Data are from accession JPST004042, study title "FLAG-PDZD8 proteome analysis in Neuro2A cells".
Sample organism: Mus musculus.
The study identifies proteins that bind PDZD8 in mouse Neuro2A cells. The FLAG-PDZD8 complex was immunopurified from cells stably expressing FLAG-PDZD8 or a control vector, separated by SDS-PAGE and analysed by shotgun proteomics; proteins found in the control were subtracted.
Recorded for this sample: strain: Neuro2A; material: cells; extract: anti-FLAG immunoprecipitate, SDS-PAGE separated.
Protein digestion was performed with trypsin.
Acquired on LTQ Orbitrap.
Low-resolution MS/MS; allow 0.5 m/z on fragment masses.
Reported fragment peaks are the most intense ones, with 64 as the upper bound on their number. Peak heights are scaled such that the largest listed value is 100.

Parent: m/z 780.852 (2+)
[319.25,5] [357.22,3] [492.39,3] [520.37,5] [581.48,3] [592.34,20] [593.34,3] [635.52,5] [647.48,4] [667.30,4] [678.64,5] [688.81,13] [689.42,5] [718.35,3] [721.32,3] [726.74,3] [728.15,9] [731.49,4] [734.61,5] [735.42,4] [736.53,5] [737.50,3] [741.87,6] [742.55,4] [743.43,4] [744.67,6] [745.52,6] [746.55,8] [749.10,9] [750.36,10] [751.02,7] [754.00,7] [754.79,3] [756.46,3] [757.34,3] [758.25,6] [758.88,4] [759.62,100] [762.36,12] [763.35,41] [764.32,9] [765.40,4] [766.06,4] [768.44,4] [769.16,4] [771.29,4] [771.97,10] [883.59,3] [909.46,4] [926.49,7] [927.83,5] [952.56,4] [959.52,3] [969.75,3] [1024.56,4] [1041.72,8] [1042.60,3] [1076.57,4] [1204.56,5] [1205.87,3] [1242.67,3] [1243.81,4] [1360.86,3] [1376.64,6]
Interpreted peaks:
m/z 319.25: y(3)
m/z 763.35: y(6)
m/z 926.49: y(7)
m/z 1041.72: y(8)
m/z 1204.56: y(9)
m/z 1376.64: y(11)
m/z 688.81: y(11)++
m/z 357.22: b(4)
m/z 520.37: b(5)
m/z 635.52: b(6)
m/z 1242.67: b(10)
m/z 909.46: y(7)-NH3
m/z 1024.56: y(8)-NH3
m/z 771.97: parent-H2O++
m/z 764.32: y(6) 13C
m/z 1042.60: y(8) 13C
Top hit: ALGDYDYK(cam)C(cam)VDGK, fair, 75%; ALGDYDYKC(cam)VD(cam)GK, speculative, 10%
Protein: Protein phosphatase 1B (Ppm1b, P36993); Protein positions: 201-213; Protein's organism: Mus musculus; Neutral mass: 1559.689 Da